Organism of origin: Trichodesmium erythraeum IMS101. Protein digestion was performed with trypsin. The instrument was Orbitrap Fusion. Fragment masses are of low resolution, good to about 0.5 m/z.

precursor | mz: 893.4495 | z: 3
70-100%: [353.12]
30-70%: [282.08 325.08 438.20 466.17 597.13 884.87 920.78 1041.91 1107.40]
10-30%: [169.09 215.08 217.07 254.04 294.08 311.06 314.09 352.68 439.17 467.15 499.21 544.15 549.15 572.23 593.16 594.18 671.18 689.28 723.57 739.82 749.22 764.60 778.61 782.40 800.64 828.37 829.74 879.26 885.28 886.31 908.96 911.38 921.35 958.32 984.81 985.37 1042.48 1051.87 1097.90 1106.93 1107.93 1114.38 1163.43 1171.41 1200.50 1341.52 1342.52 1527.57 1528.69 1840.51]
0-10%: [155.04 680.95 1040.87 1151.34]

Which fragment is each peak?
y2+ (294.08), y5+ (689.28), y8+ (958.32), y9+ (1114.38), y12+ (1341.52), y14+ (1527.57), y14++ (764.60), y15++ (828.37), y16++ (884.87), y17++ (920.78), y18++ (985.37), y19++ (1041.91), y20++ (1107.40), y21++ (1163.43), b3+ (282.08), b4+ (353.12), b5+ (466.17), b6+ (597.13), y17-H2O++ (911.38), a3+ (254.04), a4+ (325.08), a5+ (438.20), y12++ or y5-H2O+ (671.18), b5+ M+1 (467.15), y12+ M+1 (1342.52), y14+ M+1 (1528.69)

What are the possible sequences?
[Gln->pyro-Glu]-QVAAIMLEALQGEGGIRPGDMTYFK (prob. 0.99)

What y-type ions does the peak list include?
y2, y5, y8, y9, y12, y14, y15, y16, y17, y18, y19, y20 and y21.

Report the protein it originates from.
Acetylornithine aminotransferase (argD, Q111I1), residues 204 to 228.